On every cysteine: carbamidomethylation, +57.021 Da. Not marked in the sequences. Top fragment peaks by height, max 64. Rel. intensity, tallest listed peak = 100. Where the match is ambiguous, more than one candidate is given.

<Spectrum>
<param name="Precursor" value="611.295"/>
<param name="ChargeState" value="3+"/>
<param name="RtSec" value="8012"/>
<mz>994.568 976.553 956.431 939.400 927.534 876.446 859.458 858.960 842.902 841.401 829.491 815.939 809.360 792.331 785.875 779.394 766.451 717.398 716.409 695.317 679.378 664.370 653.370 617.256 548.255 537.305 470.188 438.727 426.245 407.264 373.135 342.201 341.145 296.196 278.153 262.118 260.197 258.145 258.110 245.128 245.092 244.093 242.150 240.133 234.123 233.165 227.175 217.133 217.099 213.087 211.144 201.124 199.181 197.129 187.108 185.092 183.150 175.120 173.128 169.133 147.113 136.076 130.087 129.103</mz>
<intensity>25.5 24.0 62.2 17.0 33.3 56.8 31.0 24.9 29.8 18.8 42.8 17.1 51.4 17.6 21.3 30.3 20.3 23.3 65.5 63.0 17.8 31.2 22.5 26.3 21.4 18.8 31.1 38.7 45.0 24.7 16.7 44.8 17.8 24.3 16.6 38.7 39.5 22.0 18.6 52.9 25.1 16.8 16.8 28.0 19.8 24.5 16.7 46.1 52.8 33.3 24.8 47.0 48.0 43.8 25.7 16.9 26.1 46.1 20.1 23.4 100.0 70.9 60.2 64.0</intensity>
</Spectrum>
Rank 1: FNFRFEDPDQEFIK
Conf.: 99%
Calculated mass: 1830.8577 Da; Protein: Protein KRI1 homolog (CELE_F54C9.9, Q20760); Order not fixed by the main ion series: F3-E6, Q10-E11
Fragment assignments: 129.103 -> y1-H2O, 130.087 -> y1-NH3, 147.113 -> y1, 234.123 -> a2, 245.092 -> b2-NH3, 260.197 -> y2, 262.118 -> b2, 341.145 -> int. PDQ, 373.135 -> int. DQE, 407.264 -> y3, 438.727 -> y7^2, 470.188 -> int. PDQE, 617.256 -> int. PDQEF, 664.370 -> y5, 779.394 -> y6, 785.875 -> y12^2, 841.401 -> b6, 842.902 -> y13^2, 876.446 -> y7, 939.400 -> b7-NH3, 956.431 -> b7

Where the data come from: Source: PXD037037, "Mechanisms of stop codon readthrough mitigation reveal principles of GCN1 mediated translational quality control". The study's record names Caenorhabditis elegans and Homo sapiens. Digestion was done with trypsin. Instrument: Q Exactive HF (fragmentation by HCD).